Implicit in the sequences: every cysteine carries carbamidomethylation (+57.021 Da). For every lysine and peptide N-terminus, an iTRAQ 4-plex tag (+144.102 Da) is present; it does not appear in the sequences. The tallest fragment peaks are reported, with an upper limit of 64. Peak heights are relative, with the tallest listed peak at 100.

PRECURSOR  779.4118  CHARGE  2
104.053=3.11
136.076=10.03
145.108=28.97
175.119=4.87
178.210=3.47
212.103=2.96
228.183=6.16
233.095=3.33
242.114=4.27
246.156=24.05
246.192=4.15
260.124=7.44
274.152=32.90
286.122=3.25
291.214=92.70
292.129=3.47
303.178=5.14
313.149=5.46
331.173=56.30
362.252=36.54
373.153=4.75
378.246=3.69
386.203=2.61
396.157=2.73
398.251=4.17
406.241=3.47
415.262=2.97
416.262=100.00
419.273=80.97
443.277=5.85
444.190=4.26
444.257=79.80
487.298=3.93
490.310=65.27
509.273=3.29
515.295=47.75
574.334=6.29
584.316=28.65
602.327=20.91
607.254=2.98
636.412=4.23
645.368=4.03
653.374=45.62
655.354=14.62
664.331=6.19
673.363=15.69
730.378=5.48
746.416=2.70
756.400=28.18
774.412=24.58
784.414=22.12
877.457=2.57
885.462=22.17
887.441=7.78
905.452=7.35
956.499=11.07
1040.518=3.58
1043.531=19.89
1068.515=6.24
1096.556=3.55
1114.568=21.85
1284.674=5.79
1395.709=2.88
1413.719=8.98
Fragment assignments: 291.214 y1 +K | 362.252 y2 +A | 419.273 y3 +G | 490.310 y4 +A | 653.374 y5 +Y | 784.414 y6 +M | 885.462 y7 +T | 956.499 y8 +A | 1043.531 y9 +S | 1114.568 y10 +A | 1284.674 y12 +GI | 274.152 b1 +E | 331.173 b2 +G | 444.257 b3 +I | 515.295 b4 +A | 602.327 b5 +S | 673.363 b6 +A | 774.412 b7 +T | 905.452 b8 +M | 1068.515 b9 +Y | 1096.556 y10-H2O | 584.316 b5-H2O | 655.354 b6-H2O | 756.400 b7-H2O | 887.441 b8-H2O | 246.156 a1 | 303.178 a2 | 416.262 a3 | 487.298 a4 | 574.334 a5 | 645.368 a6 | 746.416 a7 | 877.457 a8 | 1040.518 a9 | 233.095 internal-TM | 242.114 internal-SAT-H2O | 260.124 internal-SAT | 292.129 internal-YAG | 396.157 internal-TMY | 104.053 M immonium | 136.076 Y immonium | 145.108 whole tag
Putative peptide: EGIASATMYAGAK (prob. 99%)
Chemical formula: C62[13C]6H112N16[15N]2O21S; Protein match: Cytosolic 5'-nucleotidase 1B (Nt5c1b, Q91YE9); Stretches of unproven order: none

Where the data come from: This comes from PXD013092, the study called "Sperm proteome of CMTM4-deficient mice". Sample species: Mus musculus. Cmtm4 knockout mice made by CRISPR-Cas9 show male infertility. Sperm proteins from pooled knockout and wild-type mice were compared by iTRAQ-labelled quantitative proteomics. Sample details: material: sperm; itraq mix: Cmtm4 knockout and wild type. The digesting enzyme was trypsin. The instrument was Q Exactive.